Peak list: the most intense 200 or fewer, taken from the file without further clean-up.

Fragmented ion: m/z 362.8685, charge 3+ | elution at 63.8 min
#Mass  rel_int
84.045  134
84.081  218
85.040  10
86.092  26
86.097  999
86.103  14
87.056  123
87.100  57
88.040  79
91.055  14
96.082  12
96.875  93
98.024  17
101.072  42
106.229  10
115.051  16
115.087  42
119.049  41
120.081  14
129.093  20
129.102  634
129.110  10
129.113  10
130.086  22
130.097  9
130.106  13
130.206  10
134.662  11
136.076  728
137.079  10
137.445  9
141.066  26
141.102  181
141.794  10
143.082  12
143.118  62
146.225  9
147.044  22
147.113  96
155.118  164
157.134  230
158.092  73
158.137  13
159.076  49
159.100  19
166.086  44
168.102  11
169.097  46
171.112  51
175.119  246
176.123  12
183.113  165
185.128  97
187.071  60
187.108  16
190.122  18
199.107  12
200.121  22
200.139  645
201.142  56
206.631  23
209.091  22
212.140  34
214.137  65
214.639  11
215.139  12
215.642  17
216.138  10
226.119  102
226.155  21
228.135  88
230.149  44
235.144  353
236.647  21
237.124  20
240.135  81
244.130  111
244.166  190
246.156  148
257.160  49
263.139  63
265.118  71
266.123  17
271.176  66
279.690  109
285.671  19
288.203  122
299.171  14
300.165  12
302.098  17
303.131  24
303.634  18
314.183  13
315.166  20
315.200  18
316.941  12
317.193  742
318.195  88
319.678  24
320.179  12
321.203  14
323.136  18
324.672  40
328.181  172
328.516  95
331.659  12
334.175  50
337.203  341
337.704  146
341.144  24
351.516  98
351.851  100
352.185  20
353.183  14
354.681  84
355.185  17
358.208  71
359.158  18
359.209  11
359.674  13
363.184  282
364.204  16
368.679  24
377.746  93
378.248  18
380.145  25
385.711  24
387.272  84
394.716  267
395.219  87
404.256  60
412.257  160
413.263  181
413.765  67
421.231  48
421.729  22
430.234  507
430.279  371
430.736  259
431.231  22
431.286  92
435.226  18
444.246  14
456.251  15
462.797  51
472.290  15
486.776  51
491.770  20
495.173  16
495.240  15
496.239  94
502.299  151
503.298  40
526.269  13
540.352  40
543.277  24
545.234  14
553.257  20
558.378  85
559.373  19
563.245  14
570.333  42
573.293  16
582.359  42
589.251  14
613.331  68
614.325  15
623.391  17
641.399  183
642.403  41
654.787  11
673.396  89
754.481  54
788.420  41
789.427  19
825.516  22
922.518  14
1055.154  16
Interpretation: NIADDKIAAR
Probability correct: 99%
Molecular formula: C45H79N15O16
Theoretical neutral mass: 1085.5829 Da
Mass error: +0.7 ppm
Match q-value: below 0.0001
Fragment annotation: immonium K-NH3 84.081, immonium L/I 86.097, a1 87.056, immonium L/I isotope 87.100, immonium D 88.040, internal AA-CO 115.087, immonium R 129.113, internal AA 143.082, internal IA-CO 157.134, y1-NH3 158.092, internal IA-CO isotope 158.137, internal AD-CO 159.076, y3^2+ 159.100, y1 175.119, y1 isotope 176.123, internal IA 185.128, internal AD 187.071, a2 200.139, a2 isotope 201.142, y4^2+ 215.642, b2 228.135, internal DK 244.130, y2 246.156, a3 271.176, y5^2+ 279.690, b3 299.171, y3-NH3 300.165, internal ADD 302.098, y3 317.193, y3 isotope 318.195, y6^2+ 337.203, y6^2+ isotope 337.704, internal DDK 359.158, b7^2+ 385.711, y7^2+ 394.716, y7^2+ isotope 395.219, b8^2+ 421.231, b8^2+ isotope 421.729, y8^2+ 430.234, y4 430.279, y8^2+ isotope 430.736, y4 isotope 431.286, y9^2+ 486.776, y5 558.378, y6 673.396, y7 788.420, y7 isotope 789.427

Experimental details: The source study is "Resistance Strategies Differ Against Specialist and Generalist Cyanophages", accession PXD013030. Sample conditions: organism: Synechococcus; treatment: cyanophage infection. The proteins were cleaved with trypsin. Instrument: Q Exactive, HCD.